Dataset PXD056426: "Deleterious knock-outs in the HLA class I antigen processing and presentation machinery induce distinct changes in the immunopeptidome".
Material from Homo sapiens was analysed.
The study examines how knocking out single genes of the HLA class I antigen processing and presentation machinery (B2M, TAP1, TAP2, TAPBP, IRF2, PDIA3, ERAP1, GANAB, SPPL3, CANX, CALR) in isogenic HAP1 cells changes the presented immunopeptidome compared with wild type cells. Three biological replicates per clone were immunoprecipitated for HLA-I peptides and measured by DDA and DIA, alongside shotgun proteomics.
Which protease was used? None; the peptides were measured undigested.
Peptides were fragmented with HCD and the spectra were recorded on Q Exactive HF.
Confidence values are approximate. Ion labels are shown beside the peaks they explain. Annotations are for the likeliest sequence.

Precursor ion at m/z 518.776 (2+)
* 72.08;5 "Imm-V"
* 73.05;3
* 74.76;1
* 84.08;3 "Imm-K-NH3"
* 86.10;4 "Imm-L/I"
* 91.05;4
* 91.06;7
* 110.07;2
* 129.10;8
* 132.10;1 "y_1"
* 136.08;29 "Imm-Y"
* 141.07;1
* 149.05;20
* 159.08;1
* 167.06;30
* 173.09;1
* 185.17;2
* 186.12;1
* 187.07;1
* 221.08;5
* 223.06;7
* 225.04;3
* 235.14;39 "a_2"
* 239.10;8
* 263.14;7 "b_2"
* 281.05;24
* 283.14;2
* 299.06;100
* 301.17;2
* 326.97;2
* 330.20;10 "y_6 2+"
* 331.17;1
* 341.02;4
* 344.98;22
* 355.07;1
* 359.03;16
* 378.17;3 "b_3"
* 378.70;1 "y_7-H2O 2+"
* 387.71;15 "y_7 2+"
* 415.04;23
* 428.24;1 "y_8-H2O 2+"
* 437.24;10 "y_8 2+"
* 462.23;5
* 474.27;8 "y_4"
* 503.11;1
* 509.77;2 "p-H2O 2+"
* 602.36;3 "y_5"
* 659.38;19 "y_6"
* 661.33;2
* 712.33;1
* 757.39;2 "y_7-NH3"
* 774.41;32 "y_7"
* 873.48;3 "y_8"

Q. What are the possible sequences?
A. YVDGKGREL
How sure: 99%